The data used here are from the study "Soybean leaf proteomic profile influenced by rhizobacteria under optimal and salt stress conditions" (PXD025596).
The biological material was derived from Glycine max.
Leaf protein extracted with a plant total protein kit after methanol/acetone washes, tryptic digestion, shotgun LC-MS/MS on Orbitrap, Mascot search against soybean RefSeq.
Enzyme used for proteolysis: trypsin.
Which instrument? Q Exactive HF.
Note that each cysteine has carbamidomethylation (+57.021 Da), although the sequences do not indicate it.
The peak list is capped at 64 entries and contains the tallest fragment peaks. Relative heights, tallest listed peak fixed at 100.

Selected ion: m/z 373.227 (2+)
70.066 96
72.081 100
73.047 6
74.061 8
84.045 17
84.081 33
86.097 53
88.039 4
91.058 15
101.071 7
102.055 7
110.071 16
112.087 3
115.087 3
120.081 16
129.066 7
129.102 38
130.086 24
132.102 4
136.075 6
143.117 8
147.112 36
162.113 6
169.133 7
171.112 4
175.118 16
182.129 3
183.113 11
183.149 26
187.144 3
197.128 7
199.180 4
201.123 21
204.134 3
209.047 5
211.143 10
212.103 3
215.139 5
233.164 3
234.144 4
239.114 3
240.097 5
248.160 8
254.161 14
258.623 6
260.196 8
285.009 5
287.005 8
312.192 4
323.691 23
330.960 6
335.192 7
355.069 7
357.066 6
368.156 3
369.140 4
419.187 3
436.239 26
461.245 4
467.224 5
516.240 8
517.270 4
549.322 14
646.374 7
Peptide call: VPITSTK
Estimated confidence: very high
Calculated mass: 744.4382 Da
Backbone bonds with an ion: 6 of 6
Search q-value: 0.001
Stretches of unproven order: none
Fragment annotation: immonium P at 70.066, immonium V at 72.081, immonium T at 74.061, immonium K-NH3 at 84.081, immonium L/I at 86.097, y1-H2O at 129.102, y1-NH3 at 130.086, y1 at 147.112, a2 at 169.133, int(PI-CO) at 183.149, int(IT-CO) at 187.144, b2 at 197.128, int(PI) at 211.143, int(IT) at 215.139, y2 at 248.160, int(PIT) at 312.192, y6 2+ at 323.691, y3 at 335.192, y4 at 436.239, y5 at 549.322, y6 at 646.374